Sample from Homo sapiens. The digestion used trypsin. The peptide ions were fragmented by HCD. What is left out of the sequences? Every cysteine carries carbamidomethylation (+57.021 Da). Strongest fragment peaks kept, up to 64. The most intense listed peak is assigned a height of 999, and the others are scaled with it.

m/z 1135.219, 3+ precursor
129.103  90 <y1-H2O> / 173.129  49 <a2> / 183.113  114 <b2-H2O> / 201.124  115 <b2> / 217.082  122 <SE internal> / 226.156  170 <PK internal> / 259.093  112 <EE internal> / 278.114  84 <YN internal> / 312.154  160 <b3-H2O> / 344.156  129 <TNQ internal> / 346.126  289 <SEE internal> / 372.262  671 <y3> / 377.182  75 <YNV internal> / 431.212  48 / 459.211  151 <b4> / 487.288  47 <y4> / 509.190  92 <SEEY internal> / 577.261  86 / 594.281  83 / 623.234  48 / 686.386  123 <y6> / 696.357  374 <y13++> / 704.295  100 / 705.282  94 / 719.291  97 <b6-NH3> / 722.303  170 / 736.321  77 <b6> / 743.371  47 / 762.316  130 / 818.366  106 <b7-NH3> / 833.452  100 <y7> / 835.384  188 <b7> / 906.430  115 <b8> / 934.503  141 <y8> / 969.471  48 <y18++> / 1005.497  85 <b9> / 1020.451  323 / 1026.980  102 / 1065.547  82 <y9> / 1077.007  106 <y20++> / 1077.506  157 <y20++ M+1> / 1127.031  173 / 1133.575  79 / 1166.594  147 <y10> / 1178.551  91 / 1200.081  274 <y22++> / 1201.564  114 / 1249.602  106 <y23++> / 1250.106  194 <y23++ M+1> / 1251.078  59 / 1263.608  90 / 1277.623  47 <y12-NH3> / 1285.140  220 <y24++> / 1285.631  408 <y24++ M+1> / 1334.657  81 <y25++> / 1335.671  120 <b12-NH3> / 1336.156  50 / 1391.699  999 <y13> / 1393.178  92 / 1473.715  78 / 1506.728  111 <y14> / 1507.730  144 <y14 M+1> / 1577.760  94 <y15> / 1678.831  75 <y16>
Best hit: ISEEYNVAVFVTNQMTADPGATMTFQADPKK - very strong
PTMs: none
Source protein: Meiotic recombination protein DMC1/LIM15 homolog (DMC1, Q14565)
Protein's organism: Homo sapiens
Measured neutral mass: 3402.635 Da